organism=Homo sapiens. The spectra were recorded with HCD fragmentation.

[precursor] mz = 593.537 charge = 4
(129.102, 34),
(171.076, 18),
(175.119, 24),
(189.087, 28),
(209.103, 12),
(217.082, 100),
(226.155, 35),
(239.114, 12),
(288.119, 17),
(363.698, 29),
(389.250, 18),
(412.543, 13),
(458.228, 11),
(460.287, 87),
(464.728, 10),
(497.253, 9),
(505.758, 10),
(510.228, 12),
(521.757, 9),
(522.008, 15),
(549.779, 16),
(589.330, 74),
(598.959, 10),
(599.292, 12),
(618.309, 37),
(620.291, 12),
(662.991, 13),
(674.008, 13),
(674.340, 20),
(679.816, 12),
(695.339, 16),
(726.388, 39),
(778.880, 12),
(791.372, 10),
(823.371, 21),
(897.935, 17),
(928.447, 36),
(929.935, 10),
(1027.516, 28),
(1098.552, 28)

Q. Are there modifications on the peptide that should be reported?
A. Yes. Mods: oxidation on M8.

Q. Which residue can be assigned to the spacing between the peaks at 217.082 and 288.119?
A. The difference is 71.037, which corresponds to alanine (A), residue mass 71.037.

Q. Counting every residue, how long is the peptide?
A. The peptide has 21 residues.

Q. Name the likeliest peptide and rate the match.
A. TDAPKTHM(+15.99)THHAVSDHEATLR [secure, 99%]

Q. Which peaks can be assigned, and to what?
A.
m/z 217.082: b2
m/z 460.287: y4
m/z 589.330: y5
m/z 726.388: y6
m/z 618.309: y11 2+
m/z 928.447: y8
m/z 226.155: int PK
m/z 363.698: y6 2+
m/z 189.087: a2
m/z 1027.516: y9
m/z 1098.552: y10
m/z 175.119: y1
m/z 823.371: b15 2+
m/z 389.250: y3
m/z 897.935: y16-CH4SO 2+
m/z 288.119: b3
m/z 695.339: y18 3+
m/z 549.779: y10 2+
m/z 522.008: y18 4+ isotope
m/z 662.991: y17 3+
m/z 412.543: y11 3+
m/z 209.103: int HA
m/z 620.291: y16 3+
m/z 239.114: int TH
m/z 458.228: y12 3+
m/z 464.728: y8 2+
m/z 929.935: y16 2+
m/z 521.757: y18 4+